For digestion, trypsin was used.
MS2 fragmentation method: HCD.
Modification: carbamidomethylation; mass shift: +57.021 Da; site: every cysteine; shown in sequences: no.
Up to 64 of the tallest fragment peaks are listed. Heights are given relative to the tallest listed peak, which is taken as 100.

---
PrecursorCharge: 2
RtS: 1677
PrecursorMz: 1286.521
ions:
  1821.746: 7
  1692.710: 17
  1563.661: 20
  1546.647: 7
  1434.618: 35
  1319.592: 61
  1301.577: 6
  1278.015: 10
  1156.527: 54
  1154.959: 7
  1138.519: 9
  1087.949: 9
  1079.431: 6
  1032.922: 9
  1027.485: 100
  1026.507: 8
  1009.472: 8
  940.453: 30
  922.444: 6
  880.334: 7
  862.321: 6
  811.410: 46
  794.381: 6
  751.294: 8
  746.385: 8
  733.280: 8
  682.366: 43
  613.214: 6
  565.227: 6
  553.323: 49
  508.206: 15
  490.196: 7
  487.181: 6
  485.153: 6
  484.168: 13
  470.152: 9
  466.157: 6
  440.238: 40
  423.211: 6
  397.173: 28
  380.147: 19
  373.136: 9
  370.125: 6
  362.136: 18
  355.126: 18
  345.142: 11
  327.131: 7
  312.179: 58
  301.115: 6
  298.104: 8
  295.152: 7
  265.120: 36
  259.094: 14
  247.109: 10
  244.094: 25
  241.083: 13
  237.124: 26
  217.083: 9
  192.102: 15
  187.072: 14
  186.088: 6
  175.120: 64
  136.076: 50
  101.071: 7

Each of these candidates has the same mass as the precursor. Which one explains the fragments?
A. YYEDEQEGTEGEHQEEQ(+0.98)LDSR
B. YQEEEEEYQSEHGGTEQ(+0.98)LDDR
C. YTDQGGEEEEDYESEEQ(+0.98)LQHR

YTDQGGEEEEDYESEEQ(+0.98)LQHR, candidate C.

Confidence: very high
What each peak is:
101.071: immonium Q
136.076: immonium Y
175.120: y1
186.088: internal QG
187.072: internal GE
217.083: internal TD
237.124: a2
241.083: internal EE-H2O
244.094: internal DQ
247.109: b2-H2O
259.094: internal EE
265.120: b2
295.152: y2-NH3
301.115: internal DQG
312.179: y2
327.131: internal TDQ-H2O
345.142: internal TDQ
362.136: b3-H2O
373.136: internal GGEE
380.147: b3
423.211: y3-NH3
440.238: y3
490.196: b4-H2O
508.206: b4
553.323: y4
565.227: b5
682.366: y5
733.280: b7-H2O
751.294: b7
794.381: y6-NH3
811.410: y6
862.321: b8-H2O
880.334: b8
922.444: y7-H2O
940.453: y7
1009.472: y8-H2O
1027.485: y8
1032.922: y17++
1087.949: y18-H2O++
1138.519: y9-H2O
1156.527: y9
1278.015: prec-NH3++
1301.577: y10-H2O
1319.592: y10
1434.618: y11
1546.647: y12-NH3
1563.661: y12
1692.710: y13
1821.746: y14